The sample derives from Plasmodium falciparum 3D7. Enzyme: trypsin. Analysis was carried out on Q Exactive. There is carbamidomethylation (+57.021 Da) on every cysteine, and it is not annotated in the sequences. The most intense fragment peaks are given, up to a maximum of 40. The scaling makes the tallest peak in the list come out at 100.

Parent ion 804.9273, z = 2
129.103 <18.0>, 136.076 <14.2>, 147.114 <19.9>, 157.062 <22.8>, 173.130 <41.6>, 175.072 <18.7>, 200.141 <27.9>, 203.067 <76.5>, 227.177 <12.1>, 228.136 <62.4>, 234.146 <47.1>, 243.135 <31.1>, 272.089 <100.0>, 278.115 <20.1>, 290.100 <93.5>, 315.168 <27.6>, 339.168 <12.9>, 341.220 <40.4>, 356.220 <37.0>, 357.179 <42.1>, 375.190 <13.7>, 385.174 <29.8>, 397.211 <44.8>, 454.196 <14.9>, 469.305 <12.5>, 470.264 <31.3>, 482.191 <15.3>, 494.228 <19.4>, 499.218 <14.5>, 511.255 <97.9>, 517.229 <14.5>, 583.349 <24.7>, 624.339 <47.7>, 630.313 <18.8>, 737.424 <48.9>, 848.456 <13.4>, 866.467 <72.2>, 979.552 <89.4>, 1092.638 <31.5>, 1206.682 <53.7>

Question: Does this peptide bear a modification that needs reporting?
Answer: No, nothing to report.

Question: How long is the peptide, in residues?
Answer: Residue count: 14.

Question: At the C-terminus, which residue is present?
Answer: Lysine, K.

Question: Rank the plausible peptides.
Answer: SDSINLLELINYSK (0.99)

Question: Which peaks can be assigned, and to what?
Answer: 272.089: b3-18, 511.255: y4, 290.100: b3, 979.552: y8, 203.067: b2, 866.467: y7, 228.136: int(IN), 1206.682: y10, 737.424: y6, 624.339: y5, 234.146: y2, 397.211: y3, 341.220: int(INL), 356.220: int(LLE), 1092.638: y9, 470.264: int(NLLE), 243.135: int(LE), 385.174: b4-18, 200.141: int(IN-28), 315.168: int(SIN), 278.115: int(NY), 147.114: y1, 494.228: y4-17, 630.313: b6, 175.072: a2, 129.103: y1-18, 499.218: b5-18, 517.229: b5, 136.076: imm. Y, 848.456: y7-18, 469.305: int(LLEL), 227.177: int(LL)

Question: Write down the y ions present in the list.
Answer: y1, y2, y3, y4, y5, y6, y7, y8, y9 and y10.

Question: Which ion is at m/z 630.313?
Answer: The peak at m/z 630.313 comes from b6, that is, the first 6 residues (SDSINL), charge 1+.